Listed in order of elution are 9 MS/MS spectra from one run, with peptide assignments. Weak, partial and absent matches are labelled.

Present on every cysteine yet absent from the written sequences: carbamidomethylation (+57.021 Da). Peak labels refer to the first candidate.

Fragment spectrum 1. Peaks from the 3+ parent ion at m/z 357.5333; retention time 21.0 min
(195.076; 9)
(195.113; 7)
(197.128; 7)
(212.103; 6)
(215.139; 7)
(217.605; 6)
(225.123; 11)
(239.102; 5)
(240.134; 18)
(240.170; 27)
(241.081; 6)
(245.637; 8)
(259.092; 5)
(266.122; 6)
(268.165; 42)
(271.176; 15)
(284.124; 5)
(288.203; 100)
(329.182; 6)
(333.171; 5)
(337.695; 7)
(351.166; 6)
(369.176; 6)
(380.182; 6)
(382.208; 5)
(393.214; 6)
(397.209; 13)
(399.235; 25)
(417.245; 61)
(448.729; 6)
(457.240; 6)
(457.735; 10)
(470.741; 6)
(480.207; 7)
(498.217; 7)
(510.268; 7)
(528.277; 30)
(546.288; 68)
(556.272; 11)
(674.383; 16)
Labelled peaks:
| m/z | ion |
|---|---|
| 288.203 | y2 |
| 546.288 | y4 |
| 417.245 | y3 |
| 268.165 | b2 |
| 528.277 | y4-18 |
| 240.170 | a2 |
| 399.235 | y3-18 |
| 674.383 | y5 |
| 271.176 | y2-17 |
| 397.209 | b3 |
| 457.735 | y7-17^2 |
| 337.695 | y5^2 |
| 457.240 | y7-18^2 |
| 393.214 | y6-18^2 |
| 380.182 | b3-17 |
| 241.081 | internal EE-18 |
| 329.182 | y5-17^2 |
| 259.092 | internal EE |
Matches:
  [Delta:H(2)C(2)]-LQEKEELR (0.90)
Precursor error: +1.2 ppm
Backbone bonds with an ion: 5 of 7

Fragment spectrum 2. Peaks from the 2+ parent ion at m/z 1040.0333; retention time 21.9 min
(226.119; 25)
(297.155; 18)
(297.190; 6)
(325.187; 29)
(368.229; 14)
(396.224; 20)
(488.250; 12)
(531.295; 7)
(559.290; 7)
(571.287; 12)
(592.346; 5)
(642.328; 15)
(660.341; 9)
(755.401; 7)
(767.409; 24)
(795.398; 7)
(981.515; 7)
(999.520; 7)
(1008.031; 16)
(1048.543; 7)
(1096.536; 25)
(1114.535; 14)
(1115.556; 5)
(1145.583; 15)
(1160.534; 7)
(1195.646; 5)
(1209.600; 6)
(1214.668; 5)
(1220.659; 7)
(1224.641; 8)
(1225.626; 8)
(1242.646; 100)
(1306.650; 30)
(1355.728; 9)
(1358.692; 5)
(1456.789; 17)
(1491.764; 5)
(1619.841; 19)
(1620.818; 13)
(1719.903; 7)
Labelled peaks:
| m/z | ion |
|---|---|
| 1242.646 | y11-64 |
| 1306.650 | y11 |
| 396.224 | b4 |
| 1619.841 | y14-64 |
| 297.155 | b3 |
| 1456.789 | y13-64 |
| 1008.031 | precursor-64^2 |
| 642.328 | b6-18 |
| 368.229 | a4 |
| 1355.728 | y12-64 |
| 660.341 | b6 |
| 531.295 | a5 |
| 755.401 | b7-18 |
| 559.290 | b5 |
| 1048.543 | y9-64 |
| 1209.600 | y10 |
Matches:
  APQVYTIPPPKEQM[Oxidation]AKDK with a sodium ion in place of a proton (+21.982 Da); the site is not settled (0.35)

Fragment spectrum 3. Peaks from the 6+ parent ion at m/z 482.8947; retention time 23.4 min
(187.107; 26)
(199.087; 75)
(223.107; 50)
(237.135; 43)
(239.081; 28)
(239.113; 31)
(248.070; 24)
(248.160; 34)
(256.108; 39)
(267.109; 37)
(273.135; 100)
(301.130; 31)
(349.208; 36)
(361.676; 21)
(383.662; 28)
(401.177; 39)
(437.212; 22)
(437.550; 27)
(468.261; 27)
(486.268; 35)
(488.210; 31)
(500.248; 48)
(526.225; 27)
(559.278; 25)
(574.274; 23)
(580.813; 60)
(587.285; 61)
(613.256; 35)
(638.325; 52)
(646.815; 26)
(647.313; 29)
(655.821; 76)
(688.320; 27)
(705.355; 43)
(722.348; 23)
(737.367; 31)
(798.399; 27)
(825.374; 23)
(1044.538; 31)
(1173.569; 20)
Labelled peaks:
| m/z | ion |
|---|---|
| 273.135 | a2 |
| 655.821 | y11^2 |
| 587.285 | y10^2 |
| 500.248 | internal VERN[Deamidated] |
| 705.355 | y12^2 |
| 237.135 | internal VH |
| 401.177 | internal ERN[Deamidated] |
| 267.109 | internal HE |
| 349.208 | y3 |
| 486.268 | y4 |
| 248.160 | y2 |
| 488.210 | internal ERN[Deamidated]S |
| 301.130 | b2 |
| 737.367 | y6 |
| 239.113 | internal HT |
| 1044.538 | y9 |
| 647.313 | y11-17^2 |
| 798.399 | y14^2 |
| 437.550 | y11^3 |
| 468.261 | y4-18 |
| 526.225 | internal HNHH |
| 646.815 | y11-18^2 |
| 187.107 | internal SV |
| 248.070 | internal SC |
| 437.212 | internal HEGL |
| 1173.569 | y10 |
Matches:
  NWVERN[Deamidated]SYSCSVVHEGLHNHHTTK (0.45)
  NWVER[Deamidated]NSYSCSVVHEGLHNHHTTK (0.15)
  NWVERNSYSCSVVHEGLHNHHTTK with an M+1 precursor (0.10)
  N[Deamidated]WVERNSYSCSVVHEGLHNHHTTK (0.05)

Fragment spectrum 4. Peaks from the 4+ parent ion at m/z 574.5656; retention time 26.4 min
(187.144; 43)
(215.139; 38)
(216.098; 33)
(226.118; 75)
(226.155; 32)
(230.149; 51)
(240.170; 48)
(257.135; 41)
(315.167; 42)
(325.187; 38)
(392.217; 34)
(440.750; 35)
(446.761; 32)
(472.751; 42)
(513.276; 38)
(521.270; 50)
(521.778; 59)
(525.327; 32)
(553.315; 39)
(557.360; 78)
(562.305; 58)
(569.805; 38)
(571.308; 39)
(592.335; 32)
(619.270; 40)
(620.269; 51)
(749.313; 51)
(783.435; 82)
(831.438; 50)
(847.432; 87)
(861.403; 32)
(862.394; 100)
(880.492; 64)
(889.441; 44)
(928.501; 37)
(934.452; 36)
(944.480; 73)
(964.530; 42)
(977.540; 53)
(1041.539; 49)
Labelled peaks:
| m/z | ion |
|---|---|
| 847.432 | y7 |
| 783.435 | y7-64 |
| 944.480 | y8 |
| 880.492 | y8-64 |
| 562.305 | b10-18^2 |
| 977.540 | y9-64 |
| 521.270 | y9^2 |
| 1041.539 | y9 |
| 472.751 | y8^2 |
| 257.135 | b2 |
| 571.308 | b10^2 |
| 553.315 | b5 |
| 325.187 | internal PQV |
| 440.750 | y8-64^2 |
| 525.327 | a5 |
Matches:
  [Carbamyl]-GRPKAPQVYTIPPPKEQM[Oxidation]AK (0.30)

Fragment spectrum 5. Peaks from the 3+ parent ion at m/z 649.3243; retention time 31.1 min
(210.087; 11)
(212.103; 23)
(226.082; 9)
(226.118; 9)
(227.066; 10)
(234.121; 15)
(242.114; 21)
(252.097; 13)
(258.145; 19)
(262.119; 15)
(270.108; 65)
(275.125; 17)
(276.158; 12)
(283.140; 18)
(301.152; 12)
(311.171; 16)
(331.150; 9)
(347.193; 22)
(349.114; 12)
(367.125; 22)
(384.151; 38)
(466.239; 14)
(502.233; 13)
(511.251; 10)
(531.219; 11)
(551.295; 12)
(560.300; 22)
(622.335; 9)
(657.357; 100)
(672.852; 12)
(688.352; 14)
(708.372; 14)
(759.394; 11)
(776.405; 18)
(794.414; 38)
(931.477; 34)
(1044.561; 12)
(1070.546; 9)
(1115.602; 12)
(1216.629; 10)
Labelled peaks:
| m/z | ion |
|---|---|
| 657.357 | y6 |
| 270.108 | b2 |
| 794.414 | y7 |
| 384.151 | b3 |
| 931.477 | y8 |
| 212.103 | internal PN |
| 560.300 | y5 |
| 347.193 | y3 |
| 367.125 | b3-17 |
| 242.114 | a2 |
| 258.145 | y2-18 |
| 776.405 | y7-18 |
| 275.125 | internal HH |
| 311.171 | internal PNV |
| 234.121 | internal NF-28 |
| 262.119 | internal NF |
| 466.239 | y8^2 |
| 708.372 | y14^2 |
| 252.097 | b2-18 |
| 276.158 | y2 |
| 301.152 | internal AGAT |
| 672.852 | y13^2 |
| 1044.561 | y9 |
| 1115.602 | y10 |
| 531.219 | b4 |
| 511.251 | internal PNVAE |
| 1216.629 | y11 |
Matches:
  [Delta:H(2)C(2)]-DQNFAGATAIHHPNVAEK (0.90)
Precursor error: +3.5 ppm
Backbone bonds with an ion: 13 of 17
Protein's organism: Lysobacter enzymogenes

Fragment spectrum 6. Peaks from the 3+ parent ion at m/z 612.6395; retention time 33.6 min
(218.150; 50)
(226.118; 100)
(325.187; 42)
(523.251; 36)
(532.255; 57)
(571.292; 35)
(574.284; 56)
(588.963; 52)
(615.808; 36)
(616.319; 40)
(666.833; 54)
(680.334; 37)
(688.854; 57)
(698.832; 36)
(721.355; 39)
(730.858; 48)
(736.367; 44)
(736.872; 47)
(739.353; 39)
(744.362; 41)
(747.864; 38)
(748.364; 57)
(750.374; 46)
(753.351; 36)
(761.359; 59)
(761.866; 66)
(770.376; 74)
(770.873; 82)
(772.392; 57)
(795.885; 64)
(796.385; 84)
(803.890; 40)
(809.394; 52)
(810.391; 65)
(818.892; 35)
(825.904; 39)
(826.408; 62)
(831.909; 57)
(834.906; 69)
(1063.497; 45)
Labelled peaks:
| m/z | ion |
|---|---|
| 770.873 | y13^2 iso1 |
| 770.376 | y13^2 |
| 761.866 | y13-17^2 |
| 826.408 | y14-17^2 iso1 |
| 532.255 | y9^2 |
| 588.963 | y15^3 |
| 218.150 | y2 |
| 1063.497 | y9 |
| 325.187 | internal PQV |
| 744.362 | b13^2 |
| 825.904 | y14-17^2 |
| 680.334 | b12^2 |
| 523.251 | y9-18^2 |
Matches:
  APQVYTIPPPKEQMAK, carrying a calcium ion in place of two protons (+37.947 Da) at an undetermined site (0.30)
  KATSCFPRPM[Oxidation]TPRDR (0.10)
The fragments do not clearly separate these candidates.

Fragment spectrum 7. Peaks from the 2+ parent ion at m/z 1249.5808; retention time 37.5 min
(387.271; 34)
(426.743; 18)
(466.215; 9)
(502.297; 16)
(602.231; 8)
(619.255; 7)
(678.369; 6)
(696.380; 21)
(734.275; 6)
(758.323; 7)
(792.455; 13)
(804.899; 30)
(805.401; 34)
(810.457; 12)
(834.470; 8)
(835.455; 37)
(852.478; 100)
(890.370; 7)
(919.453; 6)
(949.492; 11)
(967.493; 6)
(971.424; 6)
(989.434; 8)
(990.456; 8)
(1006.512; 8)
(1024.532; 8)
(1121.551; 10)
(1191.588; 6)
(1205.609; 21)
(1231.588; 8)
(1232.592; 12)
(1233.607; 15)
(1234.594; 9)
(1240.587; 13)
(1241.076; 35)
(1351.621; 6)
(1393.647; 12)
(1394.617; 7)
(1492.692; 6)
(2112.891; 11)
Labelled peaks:
| m/z | ion |
|---|---|
| 852.478 | y7 |
| 835.455 | y7-17 |
| 805.401 | y14^2 iso1 |
| 387.271 | y3 |
| 804.899 | y14^2 |
| 502.297 | y4 |
| 949.492 | y8-18 |
| 466.215 | internal N[Deamidated]GHR |
| 834.470 | y7-18 |
| 989.434 | b10 |
| 1006.512 | y9-18 |
| 1024.532 | y9 |
| 890.370 | b9 |
| 971.424 | b10-18 |
| 1492.692 | y13-17 |
Matches:
  GVSGSCNIDVVCPEGN[Deamidated]GHRDVIR (0.90)
Precursor error: +1.3 ppm
Backbone bonds with an ion: 6 of 22
Protein's organism: Lysobacter enzymogenes

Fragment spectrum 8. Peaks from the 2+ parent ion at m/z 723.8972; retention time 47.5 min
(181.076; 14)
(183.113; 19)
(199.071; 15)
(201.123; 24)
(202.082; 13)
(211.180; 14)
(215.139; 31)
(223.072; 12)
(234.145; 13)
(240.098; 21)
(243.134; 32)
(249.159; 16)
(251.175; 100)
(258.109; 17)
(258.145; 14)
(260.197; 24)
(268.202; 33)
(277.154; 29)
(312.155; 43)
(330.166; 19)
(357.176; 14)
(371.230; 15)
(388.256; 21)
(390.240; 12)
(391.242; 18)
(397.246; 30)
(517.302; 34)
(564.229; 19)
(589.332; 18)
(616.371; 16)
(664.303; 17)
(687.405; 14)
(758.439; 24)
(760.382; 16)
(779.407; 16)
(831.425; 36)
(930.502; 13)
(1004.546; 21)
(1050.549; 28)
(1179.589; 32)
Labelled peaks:
| m/z | ion |
|---|---|
| 251.175 | b2-17 |
| 831.425 | b7 |
| 517.302 | y4 |
| 268.202 | b2 |
| 1179.589 | y10 |
| 397.246 | b3 |
| 1050.549 | y9 |
| 758.439 | y7 |
| 260.197 | y2 |
| 388.256 | y3 |
| 240.098 | internal EQ-18 |
| 258.109 | internal EQ |
| 616.371 | y5 |
| 760.382 | b6 |
| 371.230 | y3-17 |
| 258.145 | internal KE |
| 687.405 | y6 |
| 357.176 | internal VEQ |
| 930.502 | b8 |
Matches:
  [Delta:H(2)C(2)]-LKEYEAAVEQLK (0.90)
Precursor error: +2.2 ppm
Backbone bonds with an ion: 8 of 11

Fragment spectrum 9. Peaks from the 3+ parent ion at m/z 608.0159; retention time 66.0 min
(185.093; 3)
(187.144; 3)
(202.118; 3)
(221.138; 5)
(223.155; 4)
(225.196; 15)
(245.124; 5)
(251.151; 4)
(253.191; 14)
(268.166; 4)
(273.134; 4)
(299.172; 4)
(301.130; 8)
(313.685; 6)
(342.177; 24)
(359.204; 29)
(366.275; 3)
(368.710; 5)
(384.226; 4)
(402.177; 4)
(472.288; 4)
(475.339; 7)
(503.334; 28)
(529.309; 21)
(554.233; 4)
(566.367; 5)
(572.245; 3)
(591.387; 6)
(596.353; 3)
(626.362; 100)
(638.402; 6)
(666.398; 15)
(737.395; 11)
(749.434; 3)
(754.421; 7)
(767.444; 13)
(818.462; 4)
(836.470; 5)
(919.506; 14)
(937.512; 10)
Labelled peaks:
| m/z | ion |
|---|---|
| 626.362 | y6 |
| 359.204 | y3 |
| 503.334 | b4 |
| 342.177 | y3-17 |
| 529.309 | y5 |
| 666.398 | b5 |
| 225.196 | a2 |
| 253.191 | b2 |
| 767.444 | b6 |
| 737.395 | y7-17 |
| 937.512 | b8-18 |
| 301.130 | internal HY |
| 754.421 | y7 |
| 475.339 | a4 |
| 638.402 | a5 |
| 313.685 | y6^2 |
| 836.470 | b7-18 |
| 368.710 | y7-18^2 |
| 245.124 | y2-17 |
| 251.151 | internal IH |
| 472.288 | y4 |
| 223.155 | internal IH-28 |
| 268.166 | internal PGI |
| 402.177 | internal HYT |
| 273.134 | internal HY-28 |
| 384.226 | b6^2 |
| 366.275 | b3 |
| 185.093 | internal PS |
| 749.434 | b6-18 |
Matches:
  [Delta:H(2)C(2)]-LLIHYTSTLQPGIPSR (0.90)
Precursor error: +6.0 ppm
Backbone bonds with an ion: 10 of 15

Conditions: The sample was digested using trypsin. The peptide ions were fragmented by HCD; the mass spectrometer was Q Exactive.